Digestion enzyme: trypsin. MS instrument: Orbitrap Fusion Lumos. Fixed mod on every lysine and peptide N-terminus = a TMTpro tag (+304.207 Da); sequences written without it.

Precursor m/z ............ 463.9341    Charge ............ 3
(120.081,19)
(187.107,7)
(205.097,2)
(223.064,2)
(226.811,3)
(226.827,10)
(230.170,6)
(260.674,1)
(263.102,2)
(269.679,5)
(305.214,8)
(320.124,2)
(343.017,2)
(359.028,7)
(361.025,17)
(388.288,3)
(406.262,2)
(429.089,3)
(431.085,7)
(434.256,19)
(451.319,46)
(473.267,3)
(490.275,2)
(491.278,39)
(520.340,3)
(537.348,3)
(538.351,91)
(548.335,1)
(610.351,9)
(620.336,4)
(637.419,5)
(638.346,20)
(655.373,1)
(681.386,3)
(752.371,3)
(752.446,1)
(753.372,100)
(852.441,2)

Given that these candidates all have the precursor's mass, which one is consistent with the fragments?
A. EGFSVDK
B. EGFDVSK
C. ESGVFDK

B fits best. Matched b and y ions by option: 5 for A, 10 for B and 2 for C.

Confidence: secure
Peak identities: y1 451.32; y2 538.35; y2 2+ 269.68; y3 637.42; y4 752.45; b1 434.26; b2 491.28; b3 638.35; b4 753.37; b5 852.44; y2-H2O 520.34; y2-H2O 2+ 260.67; b2-H2O 473.27; b3-H2O 620.34; a1 406.26; a3 610.35; internal VS 187.11; internal GF 205.10; internal FD 263.10; internal GFD 320.12; imm. F 120.08; tag ion 305.21